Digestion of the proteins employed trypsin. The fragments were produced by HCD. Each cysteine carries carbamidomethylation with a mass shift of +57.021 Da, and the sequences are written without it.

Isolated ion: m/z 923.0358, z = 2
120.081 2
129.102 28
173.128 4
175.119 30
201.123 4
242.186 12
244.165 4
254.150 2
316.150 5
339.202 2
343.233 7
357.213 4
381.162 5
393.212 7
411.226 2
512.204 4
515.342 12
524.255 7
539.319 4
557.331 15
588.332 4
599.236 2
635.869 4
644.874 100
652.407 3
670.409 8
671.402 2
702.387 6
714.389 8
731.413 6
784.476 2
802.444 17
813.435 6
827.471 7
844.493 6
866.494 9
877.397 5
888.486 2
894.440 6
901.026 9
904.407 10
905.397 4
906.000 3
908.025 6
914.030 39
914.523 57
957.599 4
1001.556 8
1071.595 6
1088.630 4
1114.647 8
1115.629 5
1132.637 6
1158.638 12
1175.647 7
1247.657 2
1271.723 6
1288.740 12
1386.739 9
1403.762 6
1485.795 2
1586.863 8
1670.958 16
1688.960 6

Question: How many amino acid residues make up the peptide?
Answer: It contains 16 residues.

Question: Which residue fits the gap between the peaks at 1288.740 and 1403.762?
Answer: Observed 115.022, residue mass 115.027, matched to aspartate (D).

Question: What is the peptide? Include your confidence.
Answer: IKTVDISMILSEAIRR (confidence 0.99)

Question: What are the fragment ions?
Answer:
173.128  internal TV-CO
175.119  y(1)
201.123  internal TV
242.186  b(2)
316.150  internal TVD
343.233  b(3)
515.342  y(4)
539.319  b(5)-H2O
557.331  b(5)
588.332  y(10)++
635.869  y(11)-H2O++
644.874  y(11)++
652.407  b(6)-H2O
670.409  b(6)
702.387  y(12)++
714.389  y(6)-NH3
731.413  y(6)
802.444  y(14)++
827.471  y(7)-NH3
844.493  y(7)
866.494  y(15)++
888.486  b(8)
914.030  parent-H2O++
914.523  parent-NH3++
1001.556  b(9)
1071.595  y(9)-NH3
1088.630  y(9)
1114.647  b(10)
1158.638  y(10)-NH3
1175.647  y(10)
1271.723  y(11)-NH3
1288.740  y(11)
1386.739  y(12)-NH3
1403.762  y(12)
1485.795  y(13)-NH3
1586.863  y(14)-NH3
1670.958  b(15)

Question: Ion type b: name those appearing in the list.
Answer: b2, b3, b5, b6, b8, b9, b10 and b15.

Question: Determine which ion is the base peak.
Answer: The peak at m/z 644.874 is y(11)++: the last 11 residues (ISMILSEAIRR), charge 2+.

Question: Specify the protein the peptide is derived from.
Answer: Phosphoribosyl pyrophosphate synthase-associated protein 2 (PRPSAP2, O60256), residues 336 to 351.